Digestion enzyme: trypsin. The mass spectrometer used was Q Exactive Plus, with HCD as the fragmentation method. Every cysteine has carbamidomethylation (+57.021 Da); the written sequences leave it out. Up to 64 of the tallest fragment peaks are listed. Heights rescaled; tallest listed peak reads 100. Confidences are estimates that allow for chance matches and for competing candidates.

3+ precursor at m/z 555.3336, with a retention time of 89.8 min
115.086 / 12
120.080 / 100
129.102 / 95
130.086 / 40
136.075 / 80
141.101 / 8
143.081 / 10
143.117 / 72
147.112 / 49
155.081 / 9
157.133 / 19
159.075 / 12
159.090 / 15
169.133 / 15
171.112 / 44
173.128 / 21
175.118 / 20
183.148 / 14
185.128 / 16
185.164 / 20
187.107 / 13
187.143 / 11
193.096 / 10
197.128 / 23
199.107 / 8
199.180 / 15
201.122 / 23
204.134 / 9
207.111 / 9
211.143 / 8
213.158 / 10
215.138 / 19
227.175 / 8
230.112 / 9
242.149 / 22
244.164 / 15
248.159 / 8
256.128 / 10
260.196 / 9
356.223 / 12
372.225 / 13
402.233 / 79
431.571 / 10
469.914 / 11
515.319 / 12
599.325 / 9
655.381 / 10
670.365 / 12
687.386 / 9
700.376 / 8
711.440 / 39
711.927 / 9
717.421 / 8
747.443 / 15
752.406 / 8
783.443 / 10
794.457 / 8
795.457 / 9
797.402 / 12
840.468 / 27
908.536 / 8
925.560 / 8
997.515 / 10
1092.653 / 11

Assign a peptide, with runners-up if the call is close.
- GLALSRQNLPVLPGTK [99%]

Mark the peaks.
129.102	y1-H2O
402.233	y4
143.117	a2
147.112	y1
171.112	b2
130.086	y1-NH3
711.440	y7
840.468	b8
242.149	b3
747.443	y14++
515.319	y5
356.223	y7++
655.381	y12++
256.128	int PGT
711.927	y13++
248.159	y2

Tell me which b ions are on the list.
b2, b3 and b8.

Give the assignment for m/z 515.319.
The signal at m/z 515.319 corresponds to y5, namely the last 5 residues (LPGTK), charge 1+.